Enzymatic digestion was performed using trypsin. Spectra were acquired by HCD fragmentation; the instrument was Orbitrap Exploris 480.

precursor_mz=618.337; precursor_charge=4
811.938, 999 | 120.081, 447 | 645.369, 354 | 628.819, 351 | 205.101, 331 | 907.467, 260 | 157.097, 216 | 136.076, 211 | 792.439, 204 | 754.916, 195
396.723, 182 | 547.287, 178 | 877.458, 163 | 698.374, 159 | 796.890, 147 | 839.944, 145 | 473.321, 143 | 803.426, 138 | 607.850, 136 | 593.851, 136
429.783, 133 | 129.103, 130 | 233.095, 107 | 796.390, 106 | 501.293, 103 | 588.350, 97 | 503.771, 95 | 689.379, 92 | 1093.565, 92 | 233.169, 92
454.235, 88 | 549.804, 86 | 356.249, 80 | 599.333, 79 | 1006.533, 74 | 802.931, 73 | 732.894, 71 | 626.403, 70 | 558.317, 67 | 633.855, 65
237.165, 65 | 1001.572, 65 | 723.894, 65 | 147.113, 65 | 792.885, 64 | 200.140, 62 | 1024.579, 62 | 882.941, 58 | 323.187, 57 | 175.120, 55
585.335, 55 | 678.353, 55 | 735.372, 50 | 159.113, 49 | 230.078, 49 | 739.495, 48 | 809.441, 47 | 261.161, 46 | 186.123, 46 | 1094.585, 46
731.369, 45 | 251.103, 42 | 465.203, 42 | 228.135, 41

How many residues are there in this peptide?
21 residues in total.

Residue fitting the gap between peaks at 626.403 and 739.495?
gap=113.092; residue=leucine or isoleucine (L/I); residue mass=113.084

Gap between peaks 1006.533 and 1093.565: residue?
The distance between the peaks is 87.032, which fits the residue mass of serine (S), 87.032.

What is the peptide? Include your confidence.
IRVKEIFDNVYSVDFGDGLKR
Match confidence: 99%

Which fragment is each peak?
{"175.120": "y1", "473.321": "y4", "237.165": "y4²⁺", "588.350": "y5", "645.369": "y6", "323.187": "y6²⁺", "792.439": "y7", "396.723": "y7²⁺", "907.467": "y8", "454.235": "y8²⁺", "1006.533": "y9", "503.771": "y9²⁺", "1093.565": "y10", "547.287": "y10²⁺", "628.819": "y11²⁺", "678.353": "y12²⁺", "735.372": "y13²⁺", "792.885": "y14²⁺", "626.403": "b5", "739.495": "b6", "1001.572": "b8", "501.293": "b8²⁺", "558.317": "b9²⁺", "607.850": "b10²⁺", "689.379": "b11²⁺", "732.894": "b12²⁺", "839.944": "b14²⁺", "200.140": "y3-NH3²⁺", "549.804": "b9-NH3²⁺", "599.333": "b10-NH3²⁺", "723.894": "b12-H2O²⁺", "230.078": "int(DN)", "251.103": "int(YS)", "261.161": "int(IF)", "465.203": "int(YSVD)", "120.081": "imm. F", "136.076": "imm. Y"}

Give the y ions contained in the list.
y1, y4, y5, y6, y7, y8, y9, y10, y11, y12, y13 and y14.

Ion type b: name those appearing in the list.
b5, b6, b8, b9, b10, b11, b12 and b14.

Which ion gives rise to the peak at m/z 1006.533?
The ion y9 accounts for m/z 1006.533: the last 9 residues (VDFGDGLKR), charge 1+.